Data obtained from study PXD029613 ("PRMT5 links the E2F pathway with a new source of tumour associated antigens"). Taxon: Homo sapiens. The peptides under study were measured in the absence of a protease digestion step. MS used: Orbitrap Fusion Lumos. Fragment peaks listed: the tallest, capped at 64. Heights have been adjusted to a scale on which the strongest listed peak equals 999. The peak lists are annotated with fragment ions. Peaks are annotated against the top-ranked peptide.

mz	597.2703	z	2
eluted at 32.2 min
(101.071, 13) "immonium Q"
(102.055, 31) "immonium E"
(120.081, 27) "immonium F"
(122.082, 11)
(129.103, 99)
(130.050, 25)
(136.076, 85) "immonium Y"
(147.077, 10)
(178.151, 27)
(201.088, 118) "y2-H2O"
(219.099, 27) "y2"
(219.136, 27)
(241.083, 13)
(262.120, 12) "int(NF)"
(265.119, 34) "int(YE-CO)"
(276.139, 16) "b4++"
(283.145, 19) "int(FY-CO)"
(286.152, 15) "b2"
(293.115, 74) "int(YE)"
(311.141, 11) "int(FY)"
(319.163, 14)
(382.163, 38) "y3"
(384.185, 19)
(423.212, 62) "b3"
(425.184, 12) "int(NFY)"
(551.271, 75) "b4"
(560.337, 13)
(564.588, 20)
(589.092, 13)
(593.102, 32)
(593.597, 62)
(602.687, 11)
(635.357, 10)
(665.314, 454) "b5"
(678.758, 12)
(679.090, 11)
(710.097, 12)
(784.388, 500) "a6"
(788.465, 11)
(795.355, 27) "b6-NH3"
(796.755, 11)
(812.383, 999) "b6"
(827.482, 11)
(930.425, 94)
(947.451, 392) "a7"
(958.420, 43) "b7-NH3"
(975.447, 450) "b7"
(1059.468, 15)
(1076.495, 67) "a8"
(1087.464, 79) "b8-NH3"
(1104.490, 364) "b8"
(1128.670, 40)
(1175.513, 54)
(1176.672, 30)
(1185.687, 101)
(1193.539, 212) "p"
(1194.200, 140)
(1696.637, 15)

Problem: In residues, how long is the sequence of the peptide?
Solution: Number of residues: 9.

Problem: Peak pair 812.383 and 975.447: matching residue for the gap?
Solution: They sit 163.064 apart, and that matches tyrosine (Y) (residue mass 163.063).

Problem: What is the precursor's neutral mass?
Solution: A neutral mass of 1192.526 Da follows from (m/z − 1.00728) × 2.

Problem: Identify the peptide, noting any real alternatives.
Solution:
1. REHQNFYEA (firm)

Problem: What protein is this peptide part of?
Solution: Rho GTPase-activating protein 42 (ARHGAP42, A6NI28), residues 169 to 177.